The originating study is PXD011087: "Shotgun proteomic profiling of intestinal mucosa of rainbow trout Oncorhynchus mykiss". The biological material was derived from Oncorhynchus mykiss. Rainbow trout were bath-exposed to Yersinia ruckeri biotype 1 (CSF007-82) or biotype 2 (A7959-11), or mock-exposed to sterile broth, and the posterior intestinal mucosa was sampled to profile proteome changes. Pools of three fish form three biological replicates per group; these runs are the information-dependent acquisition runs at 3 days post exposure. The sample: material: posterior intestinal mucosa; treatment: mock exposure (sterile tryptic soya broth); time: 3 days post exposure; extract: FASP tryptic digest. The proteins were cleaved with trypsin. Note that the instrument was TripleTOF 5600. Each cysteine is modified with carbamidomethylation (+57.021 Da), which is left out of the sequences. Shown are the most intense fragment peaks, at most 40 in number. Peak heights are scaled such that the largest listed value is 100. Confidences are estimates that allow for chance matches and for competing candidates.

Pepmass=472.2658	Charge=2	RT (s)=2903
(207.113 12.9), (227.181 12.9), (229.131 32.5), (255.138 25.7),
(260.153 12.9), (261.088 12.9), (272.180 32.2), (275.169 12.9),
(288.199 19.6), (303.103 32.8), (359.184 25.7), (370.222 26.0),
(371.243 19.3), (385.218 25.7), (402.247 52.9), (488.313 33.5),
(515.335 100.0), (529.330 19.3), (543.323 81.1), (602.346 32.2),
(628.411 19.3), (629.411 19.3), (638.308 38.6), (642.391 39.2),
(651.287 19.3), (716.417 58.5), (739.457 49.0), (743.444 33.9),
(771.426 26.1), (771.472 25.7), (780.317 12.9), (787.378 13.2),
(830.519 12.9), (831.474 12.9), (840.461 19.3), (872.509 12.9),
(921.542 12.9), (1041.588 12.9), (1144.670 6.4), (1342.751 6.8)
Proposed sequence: EADLINLR
Confidence: confident
Other candidates: n/a
Molecular formula: C40H70N12O14
Theoretical neutral mass: 942.5134 Da
Precursor mass error: +3.8 ppm
Explained intensity: 27%
Backbone bonds with an ion: 5 of 7
Marked peaks: 288.20 [y2] | 385.22 [y3-NH3] | 402.25 [y3] | 515.34 [y4] | 628.41 [y5] | 638.31 [b6-H2O] | 743.44 [y6]